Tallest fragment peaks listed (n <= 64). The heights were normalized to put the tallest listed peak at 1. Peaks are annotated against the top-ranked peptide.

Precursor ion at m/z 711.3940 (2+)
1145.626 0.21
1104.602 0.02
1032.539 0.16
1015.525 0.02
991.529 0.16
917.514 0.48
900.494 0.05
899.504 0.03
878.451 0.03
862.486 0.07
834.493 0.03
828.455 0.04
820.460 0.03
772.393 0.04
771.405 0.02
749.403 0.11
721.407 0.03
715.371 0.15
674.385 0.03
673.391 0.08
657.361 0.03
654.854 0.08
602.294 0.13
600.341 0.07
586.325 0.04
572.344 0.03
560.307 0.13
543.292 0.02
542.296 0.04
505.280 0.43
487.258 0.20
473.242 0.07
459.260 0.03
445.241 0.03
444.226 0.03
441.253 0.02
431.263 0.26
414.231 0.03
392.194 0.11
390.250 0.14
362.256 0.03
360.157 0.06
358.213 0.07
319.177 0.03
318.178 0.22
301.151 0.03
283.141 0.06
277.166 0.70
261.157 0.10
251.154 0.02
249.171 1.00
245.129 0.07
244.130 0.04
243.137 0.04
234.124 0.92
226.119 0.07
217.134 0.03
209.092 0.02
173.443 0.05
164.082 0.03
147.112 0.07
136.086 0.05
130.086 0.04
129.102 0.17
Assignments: 147.11: y1, 261.16: y2, 318.18: y3, 431.26: y4, 560.31: y5, 673.39: y6, 820.46: y7, 917.51: y8, 459.26: y8^2, 1032.54: y9, 1145.63: y10, 277.17: b2, 390.25: b3, 505.28: b4, 749.40: b6, 862.49: b7, 991.53: b8, 129.10: y1-H2O, 130.09: y1-NH3, 244.13: y2-NH3, 301.15: y3-NH3, 542.30: y5-H2O, 899.50: y8-H2O, 900.49: y8-NH3, 249.17: a2, 362.26: a3, 721.41: a6, 834.49: a7, 217.13: PF-CO internal, 243.14: LE internal, 245.13: PF internal, 251.15: HL internal, 358.21: PFL internal, 360.16: DPF internal, 473.24: LDPF internal, 487.26: PFLE internal, 600.34: PFLEI internal, 657.36: PFLEIG internal
Match: [+26.0157]-LHLDPFLEIGNK
Match confidence: probable, 85%
Runners-up: something unlisted, outside chance, 15%
Modifications: an acetaldehyde adduct on the N-terminus
Mass error: +1.4 ppm
Matched intensity: 73%
Taxon: Fusobacterium nucleatum
Precursor neutral mass: 1420.773 Da
Residues the ladder does not order: L1-H2

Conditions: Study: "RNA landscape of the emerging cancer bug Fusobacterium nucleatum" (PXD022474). This one is from Fusobacterium nucleatum subsp. nucleatum ATCC 23726. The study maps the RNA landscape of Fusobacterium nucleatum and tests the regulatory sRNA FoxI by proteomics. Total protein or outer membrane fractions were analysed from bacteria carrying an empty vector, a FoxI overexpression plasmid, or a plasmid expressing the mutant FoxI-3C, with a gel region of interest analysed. Sample conditions: strain: ATCC 23726. The digesting enzyme was trypsin. For these measurements the instrument was Orbitrap Fusion and fragmentation was done by HCD.